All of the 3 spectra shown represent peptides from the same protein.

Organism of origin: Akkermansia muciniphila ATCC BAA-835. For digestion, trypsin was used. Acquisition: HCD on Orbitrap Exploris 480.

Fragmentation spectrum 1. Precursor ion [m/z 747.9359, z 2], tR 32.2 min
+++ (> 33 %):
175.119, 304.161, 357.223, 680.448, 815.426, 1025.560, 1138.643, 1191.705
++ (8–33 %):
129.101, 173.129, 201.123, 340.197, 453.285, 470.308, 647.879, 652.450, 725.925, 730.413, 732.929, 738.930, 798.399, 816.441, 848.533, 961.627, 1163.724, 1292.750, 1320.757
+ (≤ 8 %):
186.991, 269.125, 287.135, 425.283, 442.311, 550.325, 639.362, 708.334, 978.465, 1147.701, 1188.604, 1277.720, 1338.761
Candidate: SIRLPIPALTEER
Estimated confidence: 99%
Fragment annotation:
- 1025.560: y_9
- 304.161: y_2
- 1191.705: b_11
- 1138.643: y_10
- 357.223: b_3
- 175.119: y_1
- 815.426: y_7
- 680.448: b_6
- 1320.757: b_12
- 340.197: b_3-NH3
- 738.930: precursor-H2O(2+)
- 470.308: b_4
- 961.627: b_9
- 173.129: a_2
- 848.533: b_8
- 1292.750: a_12
- 647.879: y_11(2+)
- 201.123: b_2
- 453.285: b_4-NH3
- 798.399: y_7-NH3
- 652.450: a_6
- 1277.720: y_11-NH3
- 639.362: y_11-NH3(2+)
- 287.135: y_2-NH3
- 442.311: a_4

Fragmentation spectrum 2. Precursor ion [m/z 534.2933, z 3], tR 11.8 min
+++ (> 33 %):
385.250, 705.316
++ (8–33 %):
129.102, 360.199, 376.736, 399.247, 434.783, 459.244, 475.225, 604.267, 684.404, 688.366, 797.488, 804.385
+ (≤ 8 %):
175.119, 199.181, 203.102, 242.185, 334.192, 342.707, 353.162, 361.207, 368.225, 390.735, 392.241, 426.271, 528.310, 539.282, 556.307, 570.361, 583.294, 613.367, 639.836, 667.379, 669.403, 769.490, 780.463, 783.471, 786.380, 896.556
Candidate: KLKAENIVTEDGQR
Estimated confidence: 99%
Fragment annotation:
- 705.316: y_6
- 804.385: y_7
- 797.488: b_7
- 604.267: y_5
- 360.199: y_3
- 475.225: y_4
- 684.404: b_6
- 399.247: b_7(2+)
- 390.735: b_7-NH3(2+)
- 667.379: b_6-NH3
- 780.463: b_7-NH3
- 342.707: b_6(2+)
- 175.119: y_1
- 353.162: y_6(2+)
- 334.192: b_6-NH3(2+)
- 242.185: b_2
- 896.556: b_8
- 570.361: b_5
- 786.380: y_7-H2O
- 769.490: a_7

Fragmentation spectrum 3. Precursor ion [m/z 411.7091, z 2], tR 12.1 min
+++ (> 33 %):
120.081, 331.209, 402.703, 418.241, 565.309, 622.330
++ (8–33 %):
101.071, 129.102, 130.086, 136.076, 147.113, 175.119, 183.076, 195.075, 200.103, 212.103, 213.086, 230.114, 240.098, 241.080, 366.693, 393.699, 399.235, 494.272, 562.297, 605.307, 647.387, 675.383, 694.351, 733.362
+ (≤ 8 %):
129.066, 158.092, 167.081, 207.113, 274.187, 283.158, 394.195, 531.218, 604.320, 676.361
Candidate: QEFSGVR
Estimated confidence: 99%
Fragment annotation:
- 402.703: precursor-H2O(2+)
- 565.309: y_5
- 418.241: y_4
- 120.081: immonium F
- 331.209: y_3
- 175.119: y_1
- 240.098: b_2-H2O
- 694.351: y_6
- 101.071: a_1
- 230.114: a_2
- 241.080: b_2-NH3
- 158.092: y_1-NH3
- 274.187: y_2
- 531.218: b_5-H2O
- 283.158: y_5(2+)

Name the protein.
Ribosome-recycling factor (frr, B2UKL9).

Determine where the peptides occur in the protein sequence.
QEFSGVR (23-29), SIRLPIPALTEER (100-112), KLKAENIVTEDGQR (144-157).

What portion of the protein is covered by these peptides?
34 of 188 amino acid residues (18%).